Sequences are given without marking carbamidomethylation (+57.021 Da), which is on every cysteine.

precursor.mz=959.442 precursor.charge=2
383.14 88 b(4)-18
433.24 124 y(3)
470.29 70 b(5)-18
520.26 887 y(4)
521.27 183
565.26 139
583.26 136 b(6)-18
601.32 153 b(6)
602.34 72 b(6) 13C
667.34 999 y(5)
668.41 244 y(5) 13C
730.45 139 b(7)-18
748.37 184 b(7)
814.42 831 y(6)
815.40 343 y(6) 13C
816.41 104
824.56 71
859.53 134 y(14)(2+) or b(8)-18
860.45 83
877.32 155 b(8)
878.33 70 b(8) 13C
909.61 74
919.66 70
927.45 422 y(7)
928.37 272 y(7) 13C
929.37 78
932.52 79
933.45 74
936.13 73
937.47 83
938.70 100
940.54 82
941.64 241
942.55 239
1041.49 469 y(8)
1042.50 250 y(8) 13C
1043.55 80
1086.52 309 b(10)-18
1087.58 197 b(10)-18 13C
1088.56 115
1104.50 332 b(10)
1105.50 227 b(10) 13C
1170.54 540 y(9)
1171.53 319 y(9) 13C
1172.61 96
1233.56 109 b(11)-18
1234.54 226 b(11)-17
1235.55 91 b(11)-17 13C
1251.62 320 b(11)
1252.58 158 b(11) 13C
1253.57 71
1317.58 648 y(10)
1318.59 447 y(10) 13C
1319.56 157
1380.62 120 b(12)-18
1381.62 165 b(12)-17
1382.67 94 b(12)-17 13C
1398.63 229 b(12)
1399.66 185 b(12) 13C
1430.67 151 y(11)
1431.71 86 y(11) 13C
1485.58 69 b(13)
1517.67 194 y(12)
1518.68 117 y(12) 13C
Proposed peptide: EAAESLFENLFFSE[Methyl]DR
Match probability: 70%
Lower-ranked matches: EAAESLFENLFFSED[Methyl]R, probability 15%
The doubt is over which residue is modified.
Measured neutral mass: 1916.869 Da

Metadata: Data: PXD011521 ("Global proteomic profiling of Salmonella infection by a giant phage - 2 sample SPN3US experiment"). Peptides were produced with trypsin as the protease. Instrument for these spectra: LTQ Orbitrap Velos. The fragment scans are low resolution (about ±0.5 m/z).